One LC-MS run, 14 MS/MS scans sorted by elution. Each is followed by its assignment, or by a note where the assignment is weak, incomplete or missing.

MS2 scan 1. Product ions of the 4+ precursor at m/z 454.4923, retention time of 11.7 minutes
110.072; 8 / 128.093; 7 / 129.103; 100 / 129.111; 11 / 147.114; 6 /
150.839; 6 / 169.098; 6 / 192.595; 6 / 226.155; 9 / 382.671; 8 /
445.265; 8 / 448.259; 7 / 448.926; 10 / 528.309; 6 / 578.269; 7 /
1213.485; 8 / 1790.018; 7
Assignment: no reliable match
Measured neutral mass: 1813.940 Da

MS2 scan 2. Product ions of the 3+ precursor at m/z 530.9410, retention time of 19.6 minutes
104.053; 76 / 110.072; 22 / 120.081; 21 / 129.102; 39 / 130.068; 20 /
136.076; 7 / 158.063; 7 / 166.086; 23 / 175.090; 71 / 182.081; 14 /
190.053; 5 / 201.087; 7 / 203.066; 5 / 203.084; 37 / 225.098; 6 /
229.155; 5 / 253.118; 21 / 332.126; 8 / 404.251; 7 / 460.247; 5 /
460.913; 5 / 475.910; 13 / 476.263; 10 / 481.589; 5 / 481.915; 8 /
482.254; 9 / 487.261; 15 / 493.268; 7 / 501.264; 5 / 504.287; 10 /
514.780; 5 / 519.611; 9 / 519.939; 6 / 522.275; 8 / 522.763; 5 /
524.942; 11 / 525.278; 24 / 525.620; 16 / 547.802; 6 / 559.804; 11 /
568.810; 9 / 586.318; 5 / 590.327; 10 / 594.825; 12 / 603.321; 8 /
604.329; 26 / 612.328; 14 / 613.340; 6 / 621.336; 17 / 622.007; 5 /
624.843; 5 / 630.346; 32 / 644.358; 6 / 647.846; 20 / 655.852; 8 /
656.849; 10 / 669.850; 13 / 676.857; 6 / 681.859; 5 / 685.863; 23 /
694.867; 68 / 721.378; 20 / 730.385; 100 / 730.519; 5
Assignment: MAEAEKRVKASHSF
How sure: 90%
PTMs: none
Source protein: Beta-soluble NSF attachment protein (NAPB, Q9H115)
Measured neutral mass: 1589.801 Da
Peak assignments:
immonium M: 104.053
immonium H: 110.072
immonium F: 120.081
y1: 166.086
a2: 175.090
internal AE: 201.087
b2: 203.084
internal SH: 225.098
y2: 253.118
b3: 332.126
y13^3: 487.261
y10-NH3^2: 586.318
y10^2: 594.825
y11-H2O^2: 621.336
y11^2: 630.346
b12^2: 669.850
y12-H2O^2: 685.863
y12^2: 694.867
y13-H2O^2: 721.378
y13^2: 730.385

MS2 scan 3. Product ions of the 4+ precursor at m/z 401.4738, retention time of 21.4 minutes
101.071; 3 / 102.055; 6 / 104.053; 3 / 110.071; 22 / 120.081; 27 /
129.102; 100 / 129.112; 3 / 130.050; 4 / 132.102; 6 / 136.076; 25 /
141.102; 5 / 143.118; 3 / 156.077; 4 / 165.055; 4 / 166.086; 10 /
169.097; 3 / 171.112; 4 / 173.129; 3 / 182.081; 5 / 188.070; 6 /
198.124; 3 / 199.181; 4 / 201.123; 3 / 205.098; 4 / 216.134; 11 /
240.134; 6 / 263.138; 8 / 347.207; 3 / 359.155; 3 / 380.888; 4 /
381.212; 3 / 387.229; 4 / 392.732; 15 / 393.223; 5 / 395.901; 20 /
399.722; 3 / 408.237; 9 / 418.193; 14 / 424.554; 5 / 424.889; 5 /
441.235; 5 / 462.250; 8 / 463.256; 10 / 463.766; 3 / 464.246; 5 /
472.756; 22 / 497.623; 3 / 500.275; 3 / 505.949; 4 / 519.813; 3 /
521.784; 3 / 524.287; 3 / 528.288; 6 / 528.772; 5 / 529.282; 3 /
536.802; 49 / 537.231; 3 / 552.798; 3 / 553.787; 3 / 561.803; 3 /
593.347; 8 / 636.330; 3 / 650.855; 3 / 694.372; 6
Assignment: SKSDIKESRRHLF
How sure: 98%
PTMs: none
Source protein: Exosome complex exonuclease RRP44 (DIS3, Q9Y2L1)
Measured neutral mass: 1601.866 Da
Peak assignments:
immonium E: 102.055
immonium H: 110.071
immonium F: 120.081
immonium R: 129.112
y1: 166.086
b2-H2O: 198.124
b2: 216.134
y9^3: 395.901
y6-NH3^2: 399.722
y6^2: 408.237
b4: 418.193
y11^3: 463.256
y7-NH3^2: 464.246
y7^2: 472.756
y12^3: 505.949
y8-NH3^2: 528.288
internal ESRR: 529.282
y8^2: 536.802
y9^2: 593.347
y10^2: 650.855
y11^2: 694.372

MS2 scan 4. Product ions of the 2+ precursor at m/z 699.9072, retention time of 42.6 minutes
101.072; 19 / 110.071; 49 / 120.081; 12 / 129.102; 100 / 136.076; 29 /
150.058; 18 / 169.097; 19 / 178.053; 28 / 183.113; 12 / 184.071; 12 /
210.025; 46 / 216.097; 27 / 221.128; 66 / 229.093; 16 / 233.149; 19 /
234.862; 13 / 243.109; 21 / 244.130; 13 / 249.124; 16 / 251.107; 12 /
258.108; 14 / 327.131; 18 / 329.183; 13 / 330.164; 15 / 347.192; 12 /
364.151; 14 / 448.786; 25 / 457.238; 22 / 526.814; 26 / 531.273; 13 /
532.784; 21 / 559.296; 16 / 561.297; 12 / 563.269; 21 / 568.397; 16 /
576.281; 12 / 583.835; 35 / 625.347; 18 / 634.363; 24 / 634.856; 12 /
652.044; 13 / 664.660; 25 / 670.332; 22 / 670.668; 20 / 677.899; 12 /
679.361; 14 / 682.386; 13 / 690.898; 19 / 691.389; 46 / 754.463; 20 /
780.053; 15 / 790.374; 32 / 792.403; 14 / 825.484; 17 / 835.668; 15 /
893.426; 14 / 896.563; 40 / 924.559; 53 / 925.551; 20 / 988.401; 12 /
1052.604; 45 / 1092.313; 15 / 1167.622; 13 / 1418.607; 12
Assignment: IARKVGEAVQNTL
How sure: 98%
PTMs: none
Source protein: Zinc finger FYVE domain-containing protein 1 (ZFYVE1, Q9HBF4)
Measured neutral mass: 1397.800 Da
Peak assignments:
immonium Q: 101.072
y2: 233.149
internal GEA: 258.108
y3-H2O: 329.183
y3-NH3: 330.164
y3: 347.192
y4-H2O: 457.238
b10^2: 526.814
b5: 568.397
b11^2: 583.835
b12-H2O^2: 625.347
b12^2: 634.363
y12-NH3^2: 634.856
precursor-H2O^2: 690.898
precursor-NH3^2: 691.389
b7: 754.463
b8: 825.484
a9: 896.563
b9: 924.559
b10: 1052.604

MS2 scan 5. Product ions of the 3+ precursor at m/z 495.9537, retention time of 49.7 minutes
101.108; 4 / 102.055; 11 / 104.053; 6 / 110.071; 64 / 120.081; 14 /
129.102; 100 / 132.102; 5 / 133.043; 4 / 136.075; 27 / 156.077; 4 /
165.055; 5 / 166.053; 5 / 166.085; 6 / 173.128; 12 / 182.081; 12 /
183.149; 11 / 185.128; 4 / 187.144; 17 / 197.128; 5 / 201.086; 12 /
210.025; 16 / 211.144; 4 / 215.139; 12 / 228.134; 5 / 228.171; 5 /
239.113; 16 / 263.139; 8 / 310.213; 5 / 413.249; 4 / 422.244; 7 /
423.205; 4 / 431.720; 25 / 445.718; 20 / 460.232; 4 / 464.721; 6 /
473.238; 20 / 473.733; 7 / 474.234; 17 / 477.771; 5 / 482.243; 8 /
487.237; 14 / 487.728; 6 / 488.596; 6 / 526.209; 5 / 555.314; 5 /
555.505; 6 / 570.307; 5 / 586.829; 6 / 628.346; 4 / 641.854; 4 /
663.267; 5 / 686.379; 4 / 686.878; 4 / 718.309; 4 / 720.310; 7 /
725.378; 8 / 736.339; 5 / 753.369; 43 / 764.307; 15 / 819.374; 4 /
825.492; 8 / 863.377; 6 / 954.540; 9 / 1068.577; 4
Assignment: no reliable match
Measured neutral mass: 1484.839 Da

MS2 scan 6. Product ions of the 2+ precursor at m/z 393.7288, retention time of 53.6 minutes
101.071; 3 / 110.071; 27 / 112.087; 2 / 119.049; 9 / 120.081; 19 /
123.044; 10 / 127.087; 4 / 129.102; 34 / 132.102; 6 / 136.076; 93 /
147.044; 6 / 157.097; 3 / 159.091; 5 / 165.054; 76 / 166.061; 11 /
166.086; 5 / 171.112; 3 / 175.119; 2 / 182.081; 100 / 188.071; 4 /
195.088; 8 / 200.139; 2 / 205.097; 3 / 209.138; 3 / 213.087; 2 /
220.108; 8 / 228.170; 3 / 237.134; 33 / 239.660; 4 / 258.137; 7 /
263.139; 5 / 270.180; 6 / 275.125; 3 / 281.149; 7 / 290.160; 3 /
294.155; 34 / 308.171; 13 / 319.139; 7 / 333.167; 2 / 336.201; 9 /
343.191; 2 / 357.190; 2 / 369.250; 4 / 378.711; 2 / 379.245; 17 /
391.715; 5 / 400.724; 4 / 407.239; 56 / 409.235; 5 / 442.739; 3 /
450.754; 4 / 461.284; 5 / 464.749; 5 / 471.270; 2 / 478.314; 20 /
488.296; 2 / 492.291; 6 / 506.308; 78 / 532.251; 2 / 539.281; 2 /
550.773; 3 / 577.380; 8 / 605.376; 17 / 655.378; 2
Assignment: VHGIVVY
How sure: 75%
Close rivals: HGVIVVY (5%)
Different peptides fit this precursor.
Measured neutral mass: 785.443 Da
Peak assignments (first sequence):
immonium H: 110.071
immonium Y: 136.076
internal GI: 171.112
y1: 182.081
internal HG: 195.088
a2: 209.138
b2: 237.134
y2-H2O: 263.139
internal GIV: 270.180
y2: 281.149
b3: 294.155
internal HGI: 308.171
internal GIVV: 369.250
a4: 379.245
b4: 407.239
a5: 478.314
b5-H2O: 488.296
b5: 506.308
a6: 577.380
b6: 605.376

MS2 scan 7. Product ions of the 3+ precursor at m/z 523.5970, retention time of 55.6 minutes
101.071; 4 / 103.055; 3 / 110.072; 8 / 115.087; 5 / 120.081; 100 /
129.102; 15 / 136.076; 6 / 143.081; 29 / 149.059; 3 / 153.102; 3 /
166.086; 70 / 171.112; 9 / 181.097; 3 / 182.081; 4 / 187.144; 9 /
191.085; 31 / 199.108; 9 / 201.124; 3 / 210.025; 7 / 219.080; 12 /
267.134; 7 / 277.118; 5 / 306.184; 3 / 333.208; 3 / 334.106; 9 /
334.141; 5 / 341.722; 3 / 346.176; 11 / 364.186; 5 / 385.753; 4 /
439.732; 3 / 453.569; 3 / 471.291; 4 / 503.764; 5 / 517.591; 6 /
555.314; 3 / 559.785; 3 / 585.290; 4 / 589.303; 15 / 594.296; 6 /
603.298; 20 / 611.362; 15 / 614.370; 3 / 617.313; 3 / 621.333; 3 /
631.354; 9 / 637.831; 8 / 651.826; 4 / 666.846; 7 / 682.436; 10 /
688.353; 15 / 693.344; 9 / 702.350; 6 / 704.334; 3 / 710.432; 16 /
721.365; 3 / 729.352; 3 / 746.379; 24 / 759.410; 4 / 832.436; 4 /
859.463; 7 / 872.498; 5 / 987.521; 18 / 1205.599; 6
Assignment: SMDLRTKSTGGAPTF
How sure: 98%
PTMs: none
Source protein: Profilin-1 (PFN1, P07737)
Measured neutral mass: 1567.769 Da
Peak assignments:
immonium F: 120.081
y1: 166.086
internal PT-CO: 171.112
internal PT-H2O: 181.097
a2: 191.085
internal PT: 199.108
b2: 219.080
y2: 267.134
b3: 334.106
y3-H2O: 346.176
y3: 364.186
precursor-H2O^3: 517.591
b12-H2O^2: 594.296
b5: 603.298
b13^2: 651.826
y13-H2O^2: 666.846
b14-H2O^2: 693.344
b14^2: 702.350
b6: 704.334
b7: 832.436
b12: 1205.599
Looks chimeric with: VRQLNVIDNQRTL, charge 3, m/z 523.63; its peaks: b5 611.362, y5 631.354, b6 710.432, y6 746.379, y7 859.463

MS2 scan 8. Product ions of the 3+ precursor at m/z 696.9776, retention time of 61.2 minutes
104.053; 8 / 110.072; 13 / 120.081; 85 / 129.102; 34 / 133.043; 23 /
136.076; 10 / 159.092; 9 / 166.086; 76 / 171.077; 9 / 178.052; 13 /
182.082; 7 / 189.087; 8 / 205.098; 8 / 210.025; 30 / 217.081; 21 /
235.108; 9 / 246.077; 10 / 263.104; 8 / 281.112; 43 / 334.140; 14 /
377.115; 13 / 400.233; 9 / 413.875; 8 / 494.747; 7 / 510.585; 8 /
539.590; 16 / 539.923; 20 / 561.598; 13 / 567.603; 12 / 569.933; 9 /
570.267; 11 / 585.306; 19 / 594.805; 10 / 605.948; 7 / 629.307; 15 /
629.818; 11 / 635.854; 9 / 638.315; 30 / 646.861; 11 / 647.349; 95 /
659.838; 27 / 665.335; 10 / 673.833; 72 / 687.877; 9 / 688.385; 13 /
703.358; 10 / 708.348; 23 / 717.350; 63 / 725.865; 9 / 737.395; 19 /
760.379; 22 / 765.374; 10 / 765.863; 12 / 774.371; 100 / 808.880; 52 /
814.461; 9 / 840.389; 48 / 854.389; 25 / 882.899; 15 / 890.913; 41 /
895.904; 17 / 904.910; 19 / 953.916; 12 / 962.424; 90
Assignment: MPGRGRFGEVTSASNC(+57.02)TDF
How sure: 99%
PTMs: carbamidomethylation on C16
Source protein: Serine--tRNA ligase, mitochondrial (SARS2, Q9NP81)
Measured neutral mass: 2087.911 Da
Peak assignments:
immonium M: 104.053
immonium F: 120.081
immonium C(cam): 133.043
y1: 166.086
internal TS-H2O: 171.077
internal TS: 189.087
internal FG: 205.098
internal TD: 217.081
y2-H2O: 263.104
y2: 281.112
internal FGE: 334.140
internal C(+57.02)TD: 377.115
b9^2: 494.747
b11^2: 594.805
b12-H2O^2: 629.307
b12^2: 638.315
b13^2: 673.833
b14-H2O^2: 708.348
b14^2: 717.350
b15-NH3^2: 765.863
b15^2: 774.371
b16^2: 854.389
b17-H2O^2: 895.904
b17^2: 904.910
b18-NH3^2: 953.916
b18^2: 962.424

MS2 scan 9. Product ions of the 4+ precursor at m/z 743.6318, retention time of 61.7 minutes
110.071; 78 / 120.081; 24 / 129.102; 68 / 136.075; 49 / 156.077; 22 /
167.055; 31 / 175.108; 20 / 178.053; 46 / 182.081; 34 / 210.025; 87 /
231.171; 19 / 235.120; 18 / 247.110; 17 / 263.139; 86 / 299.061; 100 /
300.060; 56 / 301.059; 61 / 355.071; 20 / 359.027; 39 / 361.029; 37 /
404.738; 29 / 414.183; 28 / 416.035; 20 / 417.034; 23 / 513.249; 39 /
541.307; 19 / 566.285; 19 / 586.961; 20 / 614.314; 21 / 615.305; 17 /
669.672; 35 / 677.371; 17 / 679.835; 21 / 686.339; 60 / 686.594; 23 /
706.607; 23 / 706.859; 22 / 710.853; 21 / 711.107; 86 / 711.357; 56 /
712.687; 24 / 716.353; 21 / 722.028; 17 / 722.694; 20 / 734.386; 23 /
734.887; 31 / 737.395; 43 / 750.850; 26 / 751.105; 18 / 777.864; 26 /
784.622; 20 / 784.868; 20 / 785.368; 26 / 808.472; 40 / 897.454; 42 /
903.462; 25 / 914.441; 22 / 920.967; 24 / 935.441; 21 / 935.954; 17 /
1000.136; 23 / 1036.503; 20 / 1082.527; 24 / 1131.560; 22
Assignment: IVGRDPAGMPHPETGKDLYEPSHGAKVL
How sure: 60%
Measured neutral mass: 2970.498 Da
Peak assignments:
immonium H: 110.071
immonium Y: 136.075
y2: 231.171
y8^2: 404.738
b5: 541.307
b11^2: 566.285
b17^3: 586.961
y17^3: 614.314
b20^3: 722.028
y8: 808.472
b9: 897.454
b26^3: 914.441
y17^2: 920.967
b20^2: 1082.527
b11: 1131.560

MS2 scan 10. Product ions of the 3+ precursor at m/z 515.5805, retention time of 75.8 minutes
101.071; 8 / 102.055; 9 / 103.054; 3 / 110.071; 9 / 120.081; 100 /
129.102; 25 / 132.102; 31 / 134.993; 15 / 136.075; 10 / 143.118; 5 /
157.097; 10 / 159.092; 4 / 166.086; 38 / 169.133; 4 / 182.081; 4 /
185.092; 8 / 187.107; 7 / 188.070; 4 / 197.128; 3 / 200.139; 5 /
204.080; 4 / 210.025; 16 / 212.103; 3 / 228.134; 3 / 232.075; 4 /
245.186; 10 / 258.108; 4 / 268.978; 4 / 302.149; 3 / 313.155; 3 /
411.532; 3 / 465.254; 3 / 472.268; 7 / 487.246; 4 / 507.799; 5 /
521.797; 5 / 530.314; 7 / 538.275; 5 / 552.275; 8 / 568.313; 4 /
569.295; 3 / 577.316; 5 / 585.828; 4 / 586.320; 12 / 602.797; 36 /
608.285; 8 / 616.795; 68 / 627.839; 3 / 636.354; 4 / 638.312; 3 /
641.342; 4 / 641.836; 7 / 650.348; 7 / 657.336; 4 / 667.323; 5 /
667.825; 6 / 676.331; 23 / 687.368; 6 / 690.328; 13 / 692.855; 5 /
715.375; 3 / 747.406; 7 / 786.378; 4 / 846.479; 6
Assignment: C(+57.02)ALPRREGYEFF
How sure: 90%
PTMs: carbamidomethylation on C1
Source protein: ATP synthase mitochondrial F1 complex assembly factor 1 (ATPAF1, Q5TC12)
Measured neutral mass: 1543.720 Da
Peak assignments:
immonium E: 102.055
immonium F: 120.081
immonium Y: 136.075
y1: 166.086
a2: 204.080
b2: 232.075
y2: 313.155
b9^2: 552.275
b10-NH3^2: 608.285
b10^2: 616.795
y10^2: 657.336
b11^2: 690.328
y11^2: 692.855

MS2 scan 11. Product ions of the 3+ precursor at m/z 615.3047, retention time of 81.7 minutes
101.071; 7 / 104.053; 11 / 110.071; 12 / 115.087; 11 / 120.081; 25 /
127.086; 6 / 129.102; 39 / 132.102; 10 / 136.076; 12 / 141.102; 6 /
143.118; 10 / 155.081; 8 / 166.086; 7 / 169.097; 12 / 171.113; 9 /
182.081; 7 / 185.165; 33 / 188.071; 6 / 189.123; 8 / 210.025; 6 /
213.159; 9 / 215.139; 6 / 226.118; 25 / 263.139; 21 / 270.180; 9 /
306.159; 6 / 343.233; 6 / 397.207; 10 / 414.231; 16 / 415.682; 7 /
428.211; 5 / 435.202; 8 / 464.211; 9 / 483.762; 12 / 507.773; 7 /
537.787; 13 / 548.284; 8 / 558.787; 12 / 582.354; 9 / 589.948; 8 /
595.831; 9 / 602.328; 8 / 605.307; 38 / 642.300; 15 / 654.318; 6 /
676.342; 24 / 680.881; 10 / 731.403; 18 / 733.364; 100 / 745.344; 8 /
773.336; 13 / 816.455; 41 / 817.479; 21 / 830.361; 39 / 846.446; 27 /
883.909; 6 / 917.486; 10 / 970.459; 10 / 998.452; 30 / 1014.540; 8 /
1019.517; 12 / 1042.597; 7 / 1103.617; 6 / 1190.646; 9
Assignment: unidentified
Measured neutral mass: 1842.892 Da

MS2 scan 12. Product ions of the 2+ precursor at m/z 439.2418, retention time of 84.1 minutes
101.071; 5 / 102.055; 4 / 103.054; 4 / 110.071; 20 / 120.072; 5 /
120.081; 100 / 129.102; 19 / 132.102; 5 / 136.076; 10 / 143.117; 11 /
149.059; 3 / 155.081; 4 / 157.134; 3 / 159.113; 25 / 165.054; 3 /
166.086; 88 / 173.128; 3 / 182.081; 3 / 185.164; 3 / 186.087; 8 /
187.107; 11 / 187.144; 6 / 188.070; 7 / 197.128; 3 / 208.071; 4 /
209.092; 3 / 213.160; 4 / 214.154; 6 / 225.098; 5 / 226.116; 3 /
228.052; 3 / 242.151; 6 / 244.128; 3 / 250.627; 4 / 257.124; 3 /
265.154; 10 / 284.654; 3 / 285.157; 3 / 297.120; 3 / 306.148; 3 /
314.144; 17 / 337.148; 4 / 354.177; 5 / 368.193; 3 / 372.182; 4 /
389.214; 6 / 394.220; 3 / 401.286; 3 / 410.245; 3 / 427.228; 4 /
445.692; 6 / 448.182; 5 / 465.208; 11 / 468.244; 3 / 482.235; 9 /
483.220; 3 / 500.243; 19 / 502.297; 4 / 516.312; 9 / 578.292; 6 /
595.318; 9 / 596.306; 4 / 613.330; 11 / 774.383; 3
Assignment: SVGQQLVF
How sure: 95%
PTMs: none
Source protein: Vesicle-fusing ATPase (NSF, P46459)
Measured neutral mass: 876.469 Da
Peak assignments:
immonium Q: 101.071
immonium F: 120.081
a2: 159.113
y1: 166.086
internal LV-CO: 185.164
internal GQ: 186.087
b2: 187.107
internal LV: 213.160
internal QL-CO: 214.154
b3-H2O: 226.116
internal QL: 242.151
b3: 244.128
internal QQ: 257.124
y2: 265.154
internal VGQ: 285.157
internal GQQ: 314.144
b4-H2O: 354.177
b4: 372.182
internal GQQL: 427.228
b5-H2O: 482.235
b5-NH3: 483.220
b5: 500.243
b6-H2O: 595.318
b6-NH3: 596.306
b6: 613.330

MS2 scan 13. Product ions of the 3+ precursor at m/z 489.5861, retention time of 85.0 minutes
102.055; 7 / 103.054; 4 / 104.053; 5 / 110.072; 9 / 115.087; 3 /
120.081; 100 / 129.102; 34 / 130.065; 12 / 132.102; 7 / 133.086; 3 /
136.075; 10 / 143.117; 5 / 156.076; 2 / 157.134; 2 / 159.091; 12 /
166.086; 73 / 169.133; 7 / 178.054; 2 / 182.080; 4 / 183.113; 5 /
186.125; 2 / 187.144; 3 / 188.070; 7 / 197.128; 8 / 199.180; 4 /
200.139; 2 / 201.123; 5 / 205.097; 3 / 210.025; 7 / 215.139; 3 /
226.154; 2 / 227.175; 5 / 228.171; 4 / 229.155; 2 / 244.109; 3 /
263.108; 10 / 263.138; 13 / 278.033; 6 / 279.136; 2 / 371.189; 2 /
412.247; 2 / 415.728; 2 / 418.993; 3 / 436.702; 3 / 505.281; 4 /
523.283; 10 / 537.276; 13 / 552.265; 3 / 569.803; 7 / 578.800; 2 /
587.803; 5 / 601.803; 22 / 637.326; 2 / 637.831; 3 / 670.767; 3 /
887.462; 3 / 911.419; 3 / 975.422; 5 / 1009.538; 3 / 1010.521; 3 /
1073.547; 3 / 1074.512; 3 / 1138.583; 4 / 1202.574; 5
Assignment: VKM(+15.99)GRLEGWEVF
How sure: 90%
PTMs: oxidation on M3
Source protein: NADH dehydrogenase [ubiquinone] 1 alpha subcomplex subunit 11 (NDUFA11, Q86Y39)
Measured neutral mass: 1465.736 Da
Peak assignments:
immonium E: 102.055
immonium M: 104.053
immonium F: 120.081
immonium W: 159.091
y1: 166.086
b2: 228.171
b7^2: 415.728
b9^2: 537.276
b10^2: 601.803
b8: 887.462
b9: 1073.547
y9-H2O: 1074.512
b10: 1202.574

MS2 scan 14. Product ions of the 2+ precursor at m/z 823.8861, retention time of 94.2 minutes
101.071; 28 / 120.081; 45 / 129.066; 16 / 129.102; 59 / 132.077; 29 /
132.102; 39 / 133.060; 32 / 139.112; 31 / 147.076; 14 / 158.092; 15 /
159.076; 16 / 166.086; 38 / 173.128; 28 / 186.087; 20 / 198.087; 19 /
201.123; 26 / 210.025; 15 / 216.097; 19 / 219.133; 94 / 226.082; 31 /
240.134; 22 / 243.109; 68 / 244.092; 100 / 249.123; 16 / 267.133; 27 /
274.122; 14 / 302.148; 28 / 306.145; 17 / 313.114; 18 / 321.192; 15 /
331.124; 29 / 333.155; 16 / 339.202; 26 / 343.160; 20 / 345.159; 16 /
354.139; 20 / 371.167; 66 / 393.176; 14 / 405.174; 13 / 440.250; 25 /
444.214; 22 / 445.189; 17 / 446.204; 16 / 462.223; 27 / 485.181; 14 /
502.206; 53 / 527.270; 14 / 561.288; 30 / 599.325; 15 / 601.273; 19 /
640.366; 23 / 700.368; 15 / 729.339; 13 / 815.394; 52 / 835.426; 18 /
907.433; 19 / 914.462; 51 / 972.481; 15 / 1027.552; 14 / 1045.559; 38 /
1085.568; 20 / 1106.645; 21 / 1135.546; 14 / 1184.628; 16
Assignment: NAFKTVMDIDTSGTF
How sure: 90%
PTMs: none
Source protein: Peroxisomal 2,4-dienoyl-CoA reductase [(3E)-enoyl-CoA-producing] (DECR2, Q9NUI1)
Measured neutral mass: 1645.758 Da
Peak assignments:
immonium F: 120.081
a2: 158.092
y1: 166.086
b2: 186.087
y2-H2O: 249.123
y2: 267.133
y3-H2O: 306.145
b3: 333.155
y4-H2O: 393.176
b8: 907.433
b10: 1135.546

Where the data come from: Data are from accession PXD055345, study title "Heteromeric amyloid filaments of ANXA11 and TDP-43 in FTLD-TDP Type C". The sample under study is from Homo sapiens. Conditions of this sample: material: prefrontal cortex, sarkosyl-insoluble filament extract; clinical group: FTLD-TDP type C; extract: sarkosyl-insoluble, chymotrypsin digest; fraction: 4. Digested with chymotrypsin. Fragmentation was carried out by HCD, with Q Exactive Plus as the instrument.